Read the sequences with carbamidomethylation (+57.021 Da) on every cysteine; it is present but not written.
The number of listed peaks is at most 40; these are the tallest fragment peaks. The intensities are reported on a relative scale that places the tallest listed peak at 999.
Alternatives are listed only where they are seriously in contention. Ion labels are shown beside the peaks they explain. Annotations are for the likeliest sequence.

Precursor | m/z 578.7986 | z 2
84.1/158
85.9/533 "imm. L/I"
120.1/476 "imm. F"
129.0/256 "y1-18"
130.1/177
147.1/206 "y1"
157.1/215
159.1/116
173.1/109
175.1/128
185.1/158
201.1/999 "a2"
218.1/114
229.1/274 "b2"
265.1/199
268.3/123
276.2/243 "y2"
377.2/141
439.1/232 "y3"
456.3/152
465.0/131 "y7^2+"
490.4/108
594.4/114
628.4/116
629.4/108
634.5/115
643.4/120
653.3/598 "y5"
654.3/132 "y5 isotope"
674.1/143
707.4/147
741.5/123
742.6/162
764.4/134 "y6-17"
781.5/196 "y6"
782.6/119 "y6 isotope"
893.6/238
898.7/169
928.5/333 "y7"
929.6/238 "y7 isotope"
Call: DIFQTIYEK (very high, 99%)
Modifications: none; Formula: C54H81N11O17; Theoretical neutral mass: 1155.5812 Da; Mass error: +1.3 ppm; Intensity explained: 60%; Protein match: isocitrate dehydrogenase (NADP(+)) (TGME49_266760, A0A125YV86); Residues: 402-410; Residues whose order the peaks leave open: D1-I2, T5-I6

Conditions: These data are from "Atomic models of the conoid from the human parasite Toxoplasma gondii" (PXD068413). Derived from Toxoplasma gondii. Digestion protease: trypsin. Spectra were acquired on Orbitrap Eclipse. MS2 resolution: low (0.5 m/z tolerance).